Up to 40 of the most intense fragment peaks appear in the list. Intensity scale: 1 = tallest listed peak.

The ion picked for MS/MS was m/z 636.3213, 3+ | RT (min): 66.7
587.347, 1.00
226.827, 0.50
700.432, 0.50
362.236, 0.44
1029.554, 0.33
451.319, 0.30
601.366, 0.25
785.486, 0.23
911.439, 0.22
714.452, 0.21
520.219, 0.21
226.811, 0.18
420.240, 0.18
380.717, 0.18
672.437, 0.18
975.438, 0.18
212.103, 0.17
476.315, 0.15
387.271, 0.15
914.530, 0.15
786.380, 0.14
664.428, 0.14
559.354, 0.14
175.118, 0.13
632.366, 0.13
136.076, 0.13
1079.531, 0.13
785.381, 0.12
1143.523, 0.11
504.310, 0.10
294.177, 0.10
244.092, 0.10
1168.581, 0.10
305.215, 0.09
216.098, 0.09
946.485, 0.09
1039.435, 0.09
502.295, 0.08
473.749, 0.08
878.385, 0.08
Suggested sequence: [+304.2071]-GPQLPAPNM[+15.9949]LMM[+15.9949]DR (0.30); or [+304.2071]-GPQLPAPNMLM[+15.9949]M[+15.9949]DR (0.30); or [+304.2071]-GPQLPAPNM[+15.9949]LM[+15.9949]MDR (0.30)
Positional isomers that this scan does not fully resolve.
Precursor neutral mass: 1905.942 Da
Identified fragments for the first candidate:
587.347  b3
700.432  b4
362.236  b1
520.219  y8^2
672.437  a4
975.438  y8-64
559.354  a3
175.118  y1
1143.523  y10-64
305.215  intact tag
1039.435  y8
878.385  y7-64

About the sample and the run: The proteins had been digested by trypsin. The instrument was Orbitrap Fusion Lumos.